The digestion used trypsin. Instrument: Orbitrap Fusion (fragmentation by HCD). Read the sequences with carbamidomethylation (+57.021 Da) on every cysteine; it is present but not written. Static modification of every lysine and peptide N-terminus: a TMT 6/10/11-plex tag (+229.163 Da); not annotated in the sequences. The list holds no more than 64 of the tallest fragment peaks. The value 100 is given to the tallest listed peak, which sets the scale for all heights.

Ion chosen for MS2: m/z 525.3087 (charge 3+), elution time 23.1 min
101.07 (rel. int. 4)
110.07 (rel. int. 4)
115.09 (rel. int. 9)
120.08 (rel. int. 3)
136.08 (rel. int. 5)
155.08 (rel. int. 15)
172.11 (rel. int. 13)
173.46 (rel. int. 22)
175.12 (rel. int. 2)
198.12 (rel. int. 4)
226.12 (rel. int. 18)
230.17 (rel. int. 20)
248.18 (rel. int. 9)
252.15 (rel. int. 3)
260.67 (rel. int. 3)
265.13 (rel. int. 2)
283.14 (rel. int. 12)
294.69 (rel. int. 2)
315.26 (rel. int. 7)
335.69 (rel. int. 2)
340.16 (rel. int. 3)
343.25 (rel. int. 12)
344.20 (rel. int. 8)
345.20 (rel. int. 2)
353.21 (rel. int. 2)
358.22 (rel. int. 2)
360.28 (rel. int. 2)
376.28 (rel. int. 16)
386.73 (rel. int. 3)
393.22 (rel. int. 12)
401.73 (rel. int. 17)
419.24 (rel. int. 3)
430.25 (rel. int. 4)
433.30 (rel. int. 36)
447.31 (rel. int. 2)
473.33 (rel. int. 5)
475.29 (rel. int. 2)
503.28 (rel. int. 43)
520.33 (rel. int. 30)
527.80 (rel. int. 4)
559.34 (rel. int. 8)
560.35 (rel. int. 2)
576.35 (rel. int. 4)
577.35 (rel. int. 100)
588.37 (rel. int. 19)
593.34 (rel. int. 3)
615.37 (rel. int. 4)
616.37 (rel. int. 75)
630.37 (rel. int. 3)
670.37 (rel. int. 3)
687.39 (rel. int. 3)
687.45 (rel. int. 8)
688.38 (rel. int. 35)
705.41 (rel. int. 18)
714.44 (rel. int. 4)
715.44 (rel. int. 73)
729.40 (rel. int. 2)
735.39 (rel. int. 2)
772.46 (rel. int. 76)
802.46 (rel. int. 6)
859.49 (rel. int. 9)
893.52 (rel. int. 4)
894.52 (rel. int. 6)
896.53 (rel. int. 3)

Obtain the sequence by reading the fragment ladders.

Precursor at m/z 525.3087 and 3+, hence neutral mass 1572.904 Da.

With water plus a proton (19.018) as the starting point, the y ladder from the C-terminus reads:
y1 376.28: +357.26 = K(+229.16)
y2 433.30: +57.02 = G
y3 520.33: +87.03 = S
y4 577.35: +57.02 = G
y5 705.41: +128.06 = Q
y6 802.46: +97.05 = P
y7 859.49: +57.03 = G
Last y ion to whole peptide (MH+): 714.42 = a gap (residues unknown)

b-ion series, N-terminus onward, starting at 1.007 (a proton):
b1 343.25: +342.24 = L/I with the terminal +229.16
b2 503.28: +160.03 = C(+57.02)
b3 616.37: +113.09 = L/I
b4 715.44: +99.07 = V
b5 772.46: +57.02 = G

It matches ICLVGPQGSGK, which is 1572.906 Da by calculation. The ladders do not distinguish L from I.

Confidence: near certain
Assigned peaks: [(101.07, "imm Q"), (155.08, "int. GP"), (198.12, "int. PQ-CO"), (226.12, "int. PQ"), (230.17, "whole tag"), (260.67, "y3++"), (283.14, "int. GPQ"), (315.26, "a1"), (340.16, "int. GPQG"), (343.25, "b1"), (344.20, "y5-H2O++"), (353.21, "y5++"), (376.28, "y1"), (393.22, "y6-NH3++"), (401.73, "y6++"), (430.25, "y7++"), (433.30, "y2"), (475.29, "a2"), (503.28, "b2"), (520.33, "y3"), (559.34, "y4-H2O"), (577.35, "y4"), (588.37, "a3"), (616.37, "b3"), (687.39, "y5-H2O"), (688.38, "y5-NH3"), (705.41, "y5"), (715.44, "b4"), (772.46, "b5"), (802.46, "y6"), (859.49, "y7")]